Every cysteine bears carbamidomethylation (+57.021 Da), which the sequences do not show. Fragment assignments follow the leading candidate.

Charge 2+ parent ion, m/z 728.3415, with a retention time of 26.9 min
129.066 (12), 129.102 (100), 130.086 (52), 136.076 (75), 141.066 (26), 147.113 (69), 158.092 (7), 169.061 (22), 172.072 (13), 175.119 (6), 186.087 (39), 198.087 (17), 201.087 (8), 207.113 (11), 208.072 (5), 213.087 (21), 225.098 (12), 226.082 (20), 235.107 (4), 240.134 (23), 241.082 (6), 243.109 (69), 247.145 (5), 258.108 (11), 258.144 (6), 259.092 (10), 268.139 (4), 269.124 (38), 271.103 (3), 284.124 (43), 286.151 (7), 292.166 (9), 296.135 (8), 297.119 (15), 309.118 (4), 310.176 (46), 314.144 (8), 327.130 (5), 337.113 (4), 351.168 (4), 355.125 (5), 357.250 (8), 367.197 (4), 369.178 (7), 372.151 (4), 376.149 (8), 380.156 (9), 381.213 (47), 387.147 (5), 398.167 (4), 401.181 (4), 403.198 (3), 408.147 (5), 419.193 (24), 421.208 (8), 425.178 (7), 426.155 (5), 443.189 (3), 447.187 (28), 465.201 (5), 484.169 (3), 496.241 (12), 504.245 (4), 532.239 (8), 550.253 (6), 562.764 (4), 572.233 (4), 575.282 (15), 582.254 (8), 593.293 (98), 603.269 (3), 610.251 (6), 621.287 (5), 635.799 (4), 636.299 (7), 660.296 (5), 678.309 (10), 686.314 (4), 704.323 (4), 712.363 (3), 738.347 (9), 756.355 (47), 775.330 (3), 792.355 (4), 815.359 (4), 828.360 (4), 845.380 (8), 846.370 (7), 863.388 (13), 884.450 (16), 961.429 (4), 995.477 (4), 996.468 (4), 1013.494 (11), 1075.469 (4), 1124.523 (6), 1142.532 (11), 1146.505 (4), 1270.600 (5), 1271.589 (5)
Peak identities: 147.11 = y1+ +K | 310.18 = y2+ +Y | 381.21 = y3+ +A | 496.24 = y4+ +D | 593.29 = y5+ +P | 756.36 = y6+ +Y | 884.45 = y7+ +K | 1013.49 = y8+ +E | 1142.53 = y9+ +E | 1270.60 = y11+ +GA | 635.80 = y11++ | 186.09 = b2+ +AN | 243.11 = b3+ +G | 314.14 = b4+ +A | 443.19 = b5+ +E | 572.23 = b6+ +E | 863.39 = b8+ +KY | 1075.47 = b10+ +PD | 1146.51 = b11+ +A | 129.10 = y1-H2O+ | 130.09 = y1-NH3+ | 292.17 = y2-H2O+ | 575.28 = y5-H2O+ | 738.35 = y6-H2O+ | 995.48 = y8-H2O+ | 996.47 = y8-NH3+ | 1124.52 = y9-H2O+ | 562.76 = y9-H2O++ | 169.06 = b2-NH3+ | 225.10 = b3-H2O+ | 226.08 = b3-NH3+ | 296.14 = b4-H2O+ | 297.12 = b4-NH3+ | 425.18 = b5-H2O+ | 845.38 = b8-H2O+ | 846.37 = b8-NH3+ | 158.09 = a2+ | 286.15 = a4+ | 129.07 = int. GA | 172.07 = int. NG | 201.09 = int. AE | 207.11 = int. AY-CO | 213.09 = int. PD | 235.11 = int. AY | 240.13 = int. EK-H2O | 241.08 = int. EE-H2O | 258.11 = int. GAE | 258.14 = int. EK | 259.09 = int. EE | 284.12 = int. PDA | 372.15 = int. NGAE | 376.15 = int. YPD | 403.20 = int. EKY-H2O | 421.21 = int. EKY | 447.19 = int. YPDA | 504.25 = int. KYPD | 550.25 = int. EEKY | 136.08 = Y immonium | 636.30 = y11++ isotope
ID: ANGAEEKYPDAYK, 0.99
Precursor error: +0.5 ppm
Explained intensity: 80%
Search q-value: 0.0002
Source protein: Treponemal membrane protein, putative (TDE_2433, Q73JI5)
Species: Treponema denticola

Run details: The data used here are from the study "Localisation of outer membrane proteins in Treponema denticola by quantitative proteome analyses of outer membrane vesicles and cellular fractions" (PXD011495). Sample source (organism): Treponema denticola ATCC 35405. Sample details: strain: ATCC 35405. Proteins were cut into peptides with trypsin. Mass spectrometer used: Q Exactive.